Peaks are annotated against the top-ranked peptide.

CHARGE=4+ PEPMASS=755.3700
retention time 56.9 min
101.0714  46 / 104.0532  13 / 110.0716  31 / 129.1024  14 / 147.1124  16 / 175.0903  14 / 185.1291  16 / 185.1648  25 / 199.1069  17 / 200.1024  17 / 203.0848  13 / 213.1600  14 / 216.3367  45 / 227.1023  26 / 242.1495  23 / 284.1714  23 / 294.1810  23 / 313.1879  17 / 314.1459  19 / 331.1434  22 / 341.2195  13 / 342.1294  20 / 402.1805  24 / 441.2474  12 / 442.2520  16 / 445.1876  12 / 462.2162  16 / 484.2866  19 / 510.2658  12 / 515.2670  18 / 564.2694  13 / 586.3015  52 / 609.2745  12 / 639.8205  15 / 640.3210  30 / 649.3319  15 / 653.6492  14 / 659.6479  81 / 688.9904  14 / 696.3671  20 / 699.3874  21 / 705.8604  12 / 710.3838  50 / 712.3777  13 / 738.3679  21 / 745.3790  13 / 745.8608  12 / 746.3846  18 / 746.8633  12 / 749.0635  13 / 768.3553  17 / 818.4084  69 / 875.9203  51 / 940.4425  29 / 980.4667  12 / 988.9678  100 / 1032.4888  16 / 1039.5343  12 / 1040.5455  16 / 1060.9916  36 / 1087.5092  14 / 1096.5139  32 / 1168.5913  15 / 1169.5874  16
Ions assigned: 101.07 [imm. Q]; 104.05 [imm. M]; 110.07 [imm. H]; 129.10 [y1-H2O]; 147.11 [y1]; 175.09 [a2]; 185.13 [internal-AL]; 199.11 [internal-TP]; 200.10 [internal-AQ]; 203.08 [b2]; 227.10 [internal-PE]; 242.15 [internal-LQ]; 284.17 [y2]; 313.19 [internal-QAL]; 331.14 [b3]; 342.13 [internal-PED]; 402.18 [b4]; 484.29 [y4]; 515.27 [b5]; 586.30 [b6]; 659.65 [y19+++]; 696.37 [y6]; 699.39 [b7]; 745.38 [y14-H2O++]; 745.86 [y14-NH3++]; 818.41 [y16++]; 875.92 [y17++]; 940.44 [y18++]; 988.97 [y19++]; 1032.49 [y20++]; 1060.99 [y21++]; 1087.51 [y22-H2O++]; 1096.51 [y22++]
Hits: {"MAQALALQAGSPEDGAPPRGSESTPDSLHK": 0.99}
Molecular formula: C126H204N38O46S
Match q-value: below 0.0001
Protein match: Liprin-alpha-3 (Ppfia3, P60469)
Residues: 727-756
Protein's organism: Mus musculus
Precursor neutral mass: 3017.451 Da
Residues whose order the peaks leave open: M1-A2, G15-T24, P25-D26, S27-L28
Apparently also in the isolation window: VLQEDTLPDLHTK (2+, m/z 754.91): 213.16 [b2]; 341.22 [b3]; 710.38 [y6]; 1039.53 [y9]; 1168.59 [y10]

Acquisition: Sample from Mus musculus. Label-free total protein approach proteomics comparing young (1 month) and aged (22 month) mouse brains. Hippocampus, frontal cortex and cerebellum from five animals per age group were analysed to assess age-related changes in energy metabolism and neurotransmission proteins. Sample details: strain: C57BL/10J; extract: SDS lysate, MED FASP LysC and trypsin digest. Digestion was done with trypsin. Which instrument and fragmentation? Q Exactive HF and HCD.